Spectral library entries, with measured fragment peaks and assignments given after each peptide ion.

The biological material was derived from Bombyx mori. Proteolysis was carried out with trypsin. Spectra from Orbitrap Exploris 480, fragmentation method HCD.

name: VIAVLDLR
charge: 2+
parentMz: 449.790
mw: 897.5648
mz: [686.421, 185.165, 288.204, 213.160, 615.385, 120.081, 175.119, 516.315, 136.076, 284.198, 129.102, 799.506, 128.107, 147.113, 293.114, 143.118, 579.353, 171.113, 403.232, 223.108, 271.177, 185.130, 204.136, 101.071, 130.087, 157.134, 333.215, 201.124, 432.282, 386.206, 235.109, 169.076, 399.227, 229.119, 178.087, 158.093, 181.097, 275.102, 499.291, 130.051, 159.092, 130.065, 669.391, 110.072, 233.165, 244.166, 199.181, 219.150, 574.323, 183.150, 233.093, 102.055, 197.129, 675.355, 718.328, 316.167, 247.108, 635.339, 169.134, 246.180, 334.177, 321.110, 786.398, 657.323]
intensity: [100, 84, 62, 29, 18, 17, 14, 12, 12, 11, 10, 9, 8, 7, 7, 7, 5, 5, 5, 5, 4, 4, 4, 3, 3, 3, 3, 3, 3, 3, 3, 3, 3, 3, 3, 2, 2, 2, 2, 2, 2, 2, 2, 2, 2, 2, 2, 2, 2, 2, 2, 2, 2, 2, 2, 1, 1, 1, 1, 1, 1, 1, 1, 1]
assignment: ["y6", "a2", "y2", "b2", "y5", null, "y1", "y4", null, "b3", null, "y7", null, null, null, "internal-AV-28", null, "internal-AV", "y3", null, "y2-17", "internal-IA", null, null, null, "internal-IA-28", null, "internal-LD-28", null, "y3-17", null, null, "internal-AVLD", "internal-LD", null, "y1-17", null, null, "y4-17", null, null, null, "y6-17", null, null, null, null, null, null, null, null, null, null, null, null, null, null, null, null, null, null, null, null, null]
Posterior probability: 0.99